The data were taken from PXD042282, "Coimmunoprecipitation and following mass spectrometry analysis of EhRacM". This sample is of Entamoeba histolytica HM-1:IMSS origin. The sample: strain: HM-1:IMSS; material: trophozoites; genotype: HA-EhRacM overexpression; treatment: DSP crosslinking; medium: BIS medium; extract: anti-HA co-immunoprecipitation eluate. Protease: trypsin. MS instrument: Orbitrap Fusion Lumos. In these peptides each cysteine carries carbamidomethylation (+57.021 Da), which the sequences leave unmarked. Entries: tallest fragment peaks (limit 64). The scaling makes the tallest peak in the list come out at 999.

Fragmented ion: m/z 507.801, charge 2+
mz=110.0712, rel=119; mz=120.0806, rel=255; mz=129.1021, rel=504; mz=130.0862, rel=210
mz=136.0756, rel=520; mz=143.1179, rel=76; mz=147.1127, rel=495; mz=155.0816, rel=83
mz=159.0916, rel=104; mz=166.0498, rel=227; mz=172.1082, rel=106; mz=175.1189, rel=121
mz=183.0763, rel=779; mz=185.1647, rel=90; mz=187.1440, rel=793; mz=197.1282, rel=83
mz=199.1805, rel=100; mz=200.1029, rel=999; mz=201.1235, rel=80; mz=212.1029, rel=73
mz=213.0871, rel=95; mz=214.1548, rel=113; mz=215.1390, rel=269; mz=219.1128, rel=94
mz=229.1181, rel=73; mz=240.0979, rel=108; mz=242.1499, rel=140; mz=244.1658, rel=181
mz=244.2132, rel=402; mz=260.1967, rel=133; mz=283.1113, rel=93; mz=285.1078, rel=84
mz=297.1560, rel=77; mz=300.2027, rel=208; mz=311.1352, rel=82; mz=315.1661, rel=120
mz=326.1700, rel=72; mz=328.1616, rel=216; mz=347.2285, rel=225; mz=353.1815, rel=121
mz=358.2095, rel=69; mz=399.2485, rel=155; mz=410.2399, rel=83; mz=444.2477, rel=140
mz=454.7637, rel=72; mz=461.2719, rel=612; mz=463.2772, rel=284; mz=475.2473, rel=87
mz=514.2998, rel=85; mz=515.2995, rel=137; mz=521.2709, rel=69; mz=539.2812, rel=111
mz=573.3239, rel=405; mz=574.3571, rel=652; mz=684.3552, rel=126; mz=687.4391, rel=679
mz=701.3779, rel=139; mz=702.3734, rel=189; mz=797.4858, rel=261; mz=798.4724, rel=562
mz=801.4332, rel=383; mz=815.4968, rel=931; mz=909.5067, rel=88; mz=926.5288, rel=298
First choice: AQQLINSLK 99%
Mods: none; Molecular formula: C44H79N13O14; Intensity explained: 58%; Bond coverage: 7 of 8; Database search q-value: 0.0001; Protein's organism: Entamoeba histolytica; Stretches of unproven order: A1-Q2
Peak assignments:
* 129.1021 = y1-H2O
* 130.0862 = y1-NH3
* 147.1127 = y1
* 172.1082 = a2
* 183.0763 = b2-NH3
* 200.1029 = b2
* 201.1235 = internal SL
* 214.1548 = internal QL-CO
* 242.1499 = internal QL
* 260.1967 = y2
* 297.1560 = internal INS-H2O
* 311.1352 = b3-NH3
* 315.1661 = internal INS
* 328.1616 = b3
* 347.2285 = y3
* 399.2485 = y7-H2O++
* 444.2477 = y4-NH3
* 461.2719 = y4
* 463.2772 = y8-H2O++
* 574.3571 = y5
* 687.4391 = y6
* 797.4858 = y7-H2O
* 798.4724 = y7-NH3
* 815.4968 = y7
* 926.5288 = y8-NH3